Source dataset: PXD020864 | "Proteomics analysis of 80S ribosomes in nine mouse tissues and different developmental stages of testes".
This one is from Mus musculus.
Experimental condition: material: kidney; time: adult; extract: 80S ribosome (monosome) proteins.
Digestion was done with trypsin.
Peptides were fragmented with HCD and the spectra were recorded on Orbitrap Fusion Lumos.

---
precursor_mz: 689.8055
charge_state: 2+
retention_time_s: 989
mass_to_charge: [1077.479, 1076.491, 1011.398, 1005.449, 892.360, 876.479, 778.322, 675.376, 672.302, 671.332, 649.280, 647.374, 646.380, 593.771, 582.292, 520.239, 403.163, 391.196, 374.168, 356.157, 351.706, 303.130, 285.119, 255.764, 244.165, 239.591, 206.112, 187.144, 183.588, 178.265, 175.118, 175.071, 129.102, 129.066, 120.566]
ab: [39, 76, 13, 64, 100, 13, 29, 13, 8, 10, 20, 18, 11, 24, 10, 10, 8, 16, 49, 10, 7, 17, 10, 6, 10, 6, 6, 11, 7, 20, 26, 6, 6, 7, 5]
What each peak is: y1 at 175.118; y3 at 391.196; y4 at 520.239; y5 at 649.280; y6 at 778.322; y7 at 892.360; y8 at 1005.449; y9 at 1076.491; b2 at 175.071; b3 at 303.130; b4 at 374.168; y10-H2O++ at 593.771; b3-H2O at 285.119; b4-H2O at 356.157
Top hit: SSQALNEEESER - almost certain
Modifications: none; Molecular formula: C53H87N17O26; Matched intensity: 66%; Cleavages seen: 9 of 11; From protein: Transmembrane protein 176B (Tmem176b, Q9R1Q6); Position in protein: 231-242; Protein's organism: Mus musculus